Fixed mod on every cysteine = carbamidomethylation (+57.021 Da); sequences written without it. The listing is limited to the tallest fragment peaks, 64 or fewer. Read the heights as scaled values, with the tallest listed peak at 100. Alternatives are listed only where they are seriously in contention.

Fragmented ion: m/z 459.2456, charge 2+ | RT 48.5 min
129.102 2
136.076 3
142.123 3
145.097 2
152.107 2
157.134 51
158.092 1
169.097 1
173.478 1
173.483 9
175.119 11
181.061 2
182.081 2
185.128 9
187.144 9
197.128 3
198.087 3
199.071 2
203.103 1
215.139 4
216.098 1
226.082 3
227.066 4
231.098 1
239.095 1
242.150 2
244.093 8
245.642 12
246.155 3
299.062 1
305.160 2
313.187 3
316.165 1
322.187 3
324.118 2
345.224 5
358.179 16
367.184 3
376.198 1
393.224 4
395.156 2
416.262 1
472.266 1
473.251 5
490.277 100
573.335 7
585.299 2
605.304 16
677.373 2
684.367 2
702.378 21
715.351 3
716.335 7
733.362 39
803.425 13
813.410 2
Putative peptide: AIQDPAFR [99%]
Error: -0.0 ppm
Intensity explained: 71%
Protein's organism: Chlamydomonas reinhardtii
Measured neutral mass: 916.477 Da
Identified fragments:
a2 157.134
y1-NH3 158.092
int(PA) 169.097
y1 175.119
b2 185.128
int(QD-CO) 216.098
int(IQ) 242.150
int(QD) 244.093
y4²⁺ 245.642
y2-NH3 305.160
b3 313.187
int(PAF) 316.165
y2 322.187
y6-H2O²⁺ 358.179
y6²⁺ 367.184
y3-NH3 376.198
y3 393.224
y4-H2O 472.266
y4-NH3 473.251
y4 490.277
y5 605.304
y6-H2O 715.351
y6-NH3 716.335
y6 733.362

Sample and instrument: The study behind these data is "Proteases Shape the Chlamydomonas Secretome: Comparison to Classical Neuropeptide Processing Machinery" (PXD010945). The material is from Chlamydomonas reinhardtii. Recorded for this sample: material: soluble secretome of mating gametes; extract: SDS-PAGE gel slice, tryptic digest. The peptides come from proteins digested with trypsin. The mass spectrometer used was Orbitrap Fusion, with HCD as the fragmentation method.